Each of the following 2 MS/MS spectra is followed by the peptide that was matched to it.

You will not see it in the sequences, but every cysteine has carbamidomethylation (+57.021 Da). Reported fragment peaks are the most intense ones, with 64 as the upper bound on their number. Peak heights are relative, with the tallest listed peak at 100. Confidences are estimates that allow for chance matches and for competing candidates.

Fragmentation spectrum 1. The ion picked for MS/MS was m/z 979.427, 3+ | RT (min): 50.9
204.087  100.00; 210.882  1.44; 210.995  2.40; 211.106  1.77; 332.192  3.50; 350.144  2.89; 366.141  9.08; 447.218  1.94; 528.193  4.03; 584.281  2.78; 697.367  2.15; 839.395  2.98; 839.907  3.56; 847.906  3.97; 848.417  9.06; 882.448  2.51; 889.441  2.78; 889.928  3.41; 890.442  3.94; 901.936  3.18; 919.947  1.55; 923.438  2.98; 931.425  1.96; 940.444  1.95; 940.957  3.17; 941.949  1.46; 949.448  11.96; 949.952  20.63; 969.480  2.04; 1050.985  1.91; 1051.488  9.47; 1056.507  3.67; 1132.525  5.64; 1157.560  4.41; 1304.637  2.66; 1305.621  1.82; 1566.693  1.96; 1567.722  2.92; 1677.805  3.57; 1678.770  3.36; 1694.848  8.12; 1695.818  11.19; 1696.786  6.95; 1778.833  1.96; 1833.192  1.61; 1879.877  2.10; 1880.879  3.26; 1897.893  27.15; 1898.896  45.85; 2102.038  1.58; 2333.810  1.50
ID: LYNFTSSGQLHDGQK, glycosylated (about 1241 Da of glycan, composition uncertain) (confidence 90%)
Ion assignments: y3 = 332.192, y4 = 447.218, y5 = 584.281, y6 = 697.367, y8 = 882.448, y9 = 969.480, y10 = 1056.507, y11 = 1157.560, y12 = 1304.637, HexNAc = 204.087, HexHexNAc = 366.141, Hex2HexNAc = 528.193, Y0^2 = 847.906, Y1^2 = 949.448, Y2^2 = 1050.985, Y1 = 1897.893, Y1^2+i = 949.952, Y1+i = 1898.896

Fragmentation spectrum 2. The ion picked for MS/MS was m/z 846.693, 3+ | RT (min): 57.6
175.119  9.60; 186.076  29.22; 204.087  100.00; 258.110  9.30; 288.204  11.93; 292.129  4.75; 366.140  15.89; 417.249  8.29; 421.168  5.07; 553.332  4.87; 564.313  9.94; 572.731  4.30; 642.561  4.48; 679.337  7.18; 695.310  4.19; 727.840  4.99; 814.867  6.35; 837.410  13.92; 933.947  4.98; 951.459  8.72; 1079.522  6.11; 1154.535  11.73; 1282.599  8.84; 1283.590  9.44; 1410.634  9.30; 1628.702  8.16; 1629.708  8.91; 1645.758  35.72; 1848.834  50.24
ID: SSTYQQN(HexNAc2Hex3)GTDFEIR (confidence 90%)
Calculated monoisotopic mass: 2537.0552 Da; Bond coverage: 8 of 13
Ion assignments: y1 = 175.119, y2 = 288.204, y3 = 417.249, y4 = 564.313, y5 = 679.337, y7 = 837.410, y8 = 951.459, y9 = 1079.522, b6 = 695.310, y12-NH3^2 = 727.840, b3-H2O = 258.110, b4-H2O = 421.168, HexNAc-H2O = 186.076, HexNAc = 204.087, HexHexNAc = 366.140, Y0 = 1645.758, Y1 = 1848.834, int(YQ) = 292.129

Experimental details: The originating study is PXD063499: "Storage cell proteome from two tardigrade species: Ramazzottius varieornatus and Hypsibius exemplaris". Organisms in this study: Ramazzottius varieornatus and Hypsibius exemplaris. Recorded for this sample: material: storage cells; treatment: starved 48 h. Proteins were proteolysed with trypsin. Spectra were acquired by HCD fragmentation; the instrument was Orbitrap Exploris 480.